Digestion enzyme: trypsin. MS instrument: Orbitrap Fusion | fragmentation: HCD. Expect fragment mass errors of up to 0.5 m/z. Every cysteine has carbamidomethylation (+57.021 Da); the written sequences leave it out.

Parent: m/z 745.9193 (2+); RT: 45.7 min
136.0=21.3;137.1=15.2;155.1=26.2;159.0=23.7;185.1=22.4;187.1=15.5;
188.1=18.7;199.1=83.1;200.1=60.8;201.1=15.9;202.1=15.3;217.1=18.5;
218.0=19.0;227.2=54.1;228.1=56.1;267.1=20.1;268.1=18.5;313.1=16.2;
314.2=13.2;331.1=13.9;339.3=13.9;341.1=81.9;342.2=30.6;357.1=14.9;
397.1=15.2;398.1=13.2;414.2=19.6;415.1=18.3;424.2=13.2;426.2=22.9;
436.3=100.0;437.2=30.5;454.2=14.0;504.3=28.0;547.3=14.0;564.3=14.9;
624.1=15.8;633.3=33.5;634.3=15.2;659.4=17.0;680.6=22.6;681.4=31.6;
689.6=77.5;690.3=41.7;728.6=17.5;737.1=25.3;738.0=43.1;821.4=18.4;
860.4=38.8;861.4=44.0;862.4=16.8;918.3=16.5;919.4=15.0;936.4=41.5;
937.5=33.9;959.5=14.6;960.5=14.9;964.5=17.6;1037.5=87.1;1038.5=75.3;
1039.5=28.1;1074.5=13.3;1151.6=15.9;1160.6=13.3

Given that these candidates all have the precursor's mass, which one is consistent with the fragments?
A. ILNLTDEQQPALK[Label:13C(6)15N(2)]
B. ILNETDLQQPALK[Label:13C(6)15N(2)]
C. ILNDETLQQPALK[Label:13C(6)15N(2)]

A, ILNLTDEQQPALK[Label:13C(6)15N(2)]. Matched b and y ions per candidate: 13 for A, 9 for B and 10 for C.

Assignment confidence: 0.99
Annotation:
155.1 y1 +K[Label:13C(6)15N(2)]
339.3 y3 +AL
436.3 y4 +P
564.3 y5 +Q
821.4 y7 +EQ
936.4 y8 +D
1037.5 y9 +T
633.3 y11^2 +NL
689.6 y12^2 +L
227.2 b2 +IL
341.1 b3 +N
454.2 b4 +L
547.3 y5-NH3
199.1 a2
313.1 a3
426.2 a4
737.1 p-H2O^2
437.2 y4+i